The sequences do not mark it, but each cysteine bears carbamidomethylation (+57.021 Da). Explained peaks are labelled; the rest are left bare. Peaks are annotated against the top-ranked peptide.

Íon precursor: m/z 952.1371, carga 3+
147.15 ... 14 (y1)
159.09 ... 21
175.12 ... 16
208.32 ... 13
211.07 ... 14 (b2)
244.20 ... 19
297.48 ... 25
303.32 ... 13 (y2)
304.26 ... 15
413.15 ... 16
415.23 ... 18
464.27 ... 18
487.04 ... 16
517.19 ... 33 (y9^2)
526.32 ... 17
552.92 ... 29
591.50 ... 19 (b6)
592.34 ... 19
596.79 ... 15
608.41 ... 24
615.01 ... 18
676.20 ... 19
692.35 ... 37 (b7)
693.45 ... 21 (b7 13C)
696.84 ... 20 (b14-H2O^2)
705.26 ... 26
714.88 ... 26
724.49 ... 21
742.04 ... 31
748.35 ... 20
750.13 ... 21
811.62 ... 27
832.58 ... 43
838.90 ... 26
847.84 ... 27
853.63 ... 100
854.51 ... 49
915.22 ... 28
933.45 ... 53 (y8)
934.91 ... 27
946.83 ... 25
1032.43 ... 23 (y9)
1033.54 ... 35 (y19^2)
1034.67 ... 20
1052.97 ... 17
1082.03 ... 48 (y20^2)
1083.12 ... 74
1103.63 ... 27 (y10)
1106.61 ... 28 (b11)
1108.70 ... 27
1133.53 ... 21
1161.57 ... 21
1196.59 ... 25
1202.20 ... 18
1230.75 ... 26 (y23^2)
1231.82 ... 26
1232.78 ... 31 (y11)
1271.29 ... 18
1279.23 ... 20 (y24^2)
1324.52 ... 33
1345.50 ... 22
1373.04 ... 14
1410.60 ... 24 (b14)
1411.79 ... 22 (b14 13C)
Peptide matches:
1) LPSPPVTPGMECSGVIEAVGEEVTDRK (0.99)
Molecular formula: C121H200N32O43S2
Calculated monoisotopic mass: 2853.3888 Da
Explained intensity: 31%
Cleavages seen: 14 of 26
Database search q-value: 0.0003
Protein's organism: Danio rerio
Observed mass: 2853.389 Da

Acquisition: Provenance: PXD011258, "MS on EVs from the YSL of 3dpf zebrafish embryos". The sample derives from Danio rerio. The sample was digested using trypsin. MS/MS on LTQ Orbitrap, fragmentation by HCD. Fragment masses are of low resolution, good to about 0.5 m/z.